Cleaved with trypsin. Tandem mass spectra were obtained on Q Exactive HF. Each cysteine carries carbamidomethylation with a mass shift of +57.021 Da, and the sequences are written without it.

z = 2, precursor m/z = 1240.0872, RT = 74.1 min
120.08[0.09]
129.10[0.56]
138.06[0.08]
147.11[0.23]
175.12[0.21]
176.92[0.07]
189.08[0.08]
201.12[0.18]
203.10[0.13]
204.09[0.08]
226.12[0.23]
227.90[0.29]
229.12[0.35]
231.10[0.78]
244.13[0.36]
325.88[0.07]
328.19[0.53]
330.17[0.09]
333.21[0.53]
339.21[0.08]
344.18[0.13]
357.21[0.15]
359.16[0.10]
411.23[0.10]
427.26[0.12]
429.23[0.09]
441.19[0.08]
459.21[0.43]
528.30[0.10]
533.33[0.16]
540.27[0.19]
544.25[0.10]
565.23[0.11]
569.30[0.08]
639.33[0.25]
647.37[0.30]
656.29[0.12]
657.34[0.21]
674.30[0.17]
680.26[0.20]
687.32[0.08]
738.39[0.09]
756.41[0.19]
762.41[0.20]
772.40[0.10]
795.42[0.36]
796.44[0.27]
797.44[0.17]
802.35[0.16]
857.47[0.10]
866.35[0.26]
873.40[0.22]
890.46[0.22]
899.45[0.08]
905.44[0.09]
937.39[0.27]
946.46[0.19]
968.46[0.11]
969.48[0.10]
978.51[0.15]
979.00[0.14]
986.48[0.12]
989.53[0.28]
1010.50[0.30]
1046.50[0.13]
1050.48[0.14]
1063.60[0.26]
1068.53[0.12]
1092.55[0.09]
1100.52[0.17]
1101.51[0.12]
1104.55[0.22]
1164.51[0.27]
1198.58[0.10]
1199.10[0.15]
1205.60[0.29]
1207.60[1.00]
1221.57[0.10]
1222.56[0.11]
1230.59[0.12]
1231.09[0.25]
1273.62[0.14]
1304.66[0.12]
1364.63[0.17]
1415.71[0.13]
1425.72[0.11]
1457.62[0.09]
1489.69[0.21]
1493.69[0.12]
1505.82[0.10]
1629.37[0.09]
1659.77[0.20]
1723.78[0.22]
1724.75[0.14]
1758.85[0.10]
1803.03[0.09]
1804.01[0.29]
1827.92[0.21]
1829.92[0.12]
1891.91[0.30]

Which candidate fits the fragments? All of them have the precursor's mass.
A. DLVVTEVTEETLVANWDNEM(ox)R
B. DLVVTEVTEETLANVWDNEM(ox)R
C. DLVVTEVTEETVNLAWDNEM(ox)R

Final answer: C, DLVVTEVTEETVNLAWDNEM(ox)R. For the b and y ions, the match counts are 14 for A, 14 for B and 17 for C.

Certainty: 99%
Assigned peaks: 175.12 [y1], 201.12 [a2], 229.12 [b2], 328.19 [b3], 330.17 [int. VTE], 427.26 [b4], 429.23 [int. VVTE], 528.30 [b5], 565.23 [y4], 639.33 [b6-H2O], 657.34 [b6], 674.30 [y11-NH3++], 680.26 [y5], 756.41 [b7], 802.35 [y6-CH4SO], 857.47 [b8], 866.35 [y6], 937.39 [y7], 1050.48 [y8], 1164.51 [y9], 1198.58 [b11-H2O], 1231.09 [parent-H2O++], 1364.63 [y11], 1493.69 [y12], 1659.77 [y14-CH4SO], 1723.78 [y14]